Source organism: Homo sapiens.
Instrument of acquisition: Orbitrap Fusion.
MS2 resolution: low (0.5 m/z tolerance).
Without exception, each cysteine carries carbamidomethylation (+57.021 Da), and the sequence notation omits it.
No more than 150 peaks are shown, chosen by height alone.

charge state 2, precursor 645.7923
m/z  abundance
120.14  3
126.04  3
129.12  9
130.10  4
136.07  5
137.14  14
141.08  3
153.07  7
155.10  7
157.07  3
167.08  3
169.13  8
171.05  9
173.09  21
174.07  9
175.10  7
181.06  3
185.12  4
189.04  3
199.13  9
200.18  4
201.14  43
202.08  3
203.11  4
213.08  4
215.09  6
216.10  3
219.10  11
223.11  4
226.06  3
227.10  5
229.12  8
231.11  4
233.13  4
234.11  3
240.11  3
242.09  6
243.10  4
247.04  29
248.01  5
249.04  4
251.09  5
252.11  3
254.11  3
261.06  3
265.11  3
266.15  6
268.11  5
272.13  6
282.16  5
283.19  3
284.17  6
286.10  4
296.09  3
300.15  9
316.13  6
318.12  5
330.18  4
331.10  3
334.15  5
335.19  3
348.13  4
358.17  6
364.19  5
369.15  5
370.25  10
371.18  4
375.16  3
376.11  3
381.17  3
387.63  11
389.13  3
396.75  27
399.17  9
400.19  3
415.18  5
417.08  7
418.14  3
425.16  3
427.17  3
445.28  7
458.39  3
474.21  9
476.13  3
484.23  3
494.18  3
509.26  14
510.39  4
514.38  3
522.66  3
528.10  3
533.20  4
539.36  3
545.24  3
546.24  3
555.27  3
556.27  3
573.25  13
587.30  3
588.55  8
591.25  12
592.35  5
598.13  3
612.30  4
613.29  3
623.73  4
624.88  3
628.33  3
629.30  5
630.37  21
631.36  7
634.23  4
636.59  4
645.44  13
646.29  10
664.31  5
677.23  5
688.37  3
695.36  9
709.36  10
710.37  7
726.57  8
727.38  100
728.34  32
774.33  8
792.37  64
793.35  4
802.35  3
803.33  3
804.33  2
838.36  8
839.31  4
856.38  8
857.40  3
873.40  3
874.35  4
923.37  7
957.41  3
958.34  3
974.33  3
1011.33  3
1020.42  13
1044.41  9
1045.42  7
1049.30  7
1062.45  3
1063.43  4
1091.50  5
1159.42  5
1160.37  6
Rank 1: MDSTEPPYSQK(+8.01) (confidence 99%)
Modifications: a heavy SILAC label on K11
Molecular formula: C48[13C]6H83N11[15N]2O21S
Calculated monoisotopic mass: 1289.5689 Da
Explained intensity: 30%
Backbone bonds with an ion: 9 of 10
Order not fixed by the main ion series: M1-D2
Annotation: 727.38 y6, 728.34 y6 13C, 247.04 b2, 630.37 y5, 137.14 y1-H2O, 219.10 a2, 370.25 y3, 709.36 y6-H2O, 1044.41 y9, 229.12 b2-H2O, 838.36 y7-H2O, 856.38 y7, 1045.42 y9 13C, 155.10 y1, 631.36 y5 13C, 316.13 b3-H2O, 266.15 y2-NH3, 136.07 Imm-Y, 334.15 b3, 533.20 y4, 612.30 y5-H2O, 283.19 y2, 857.40 y7 13C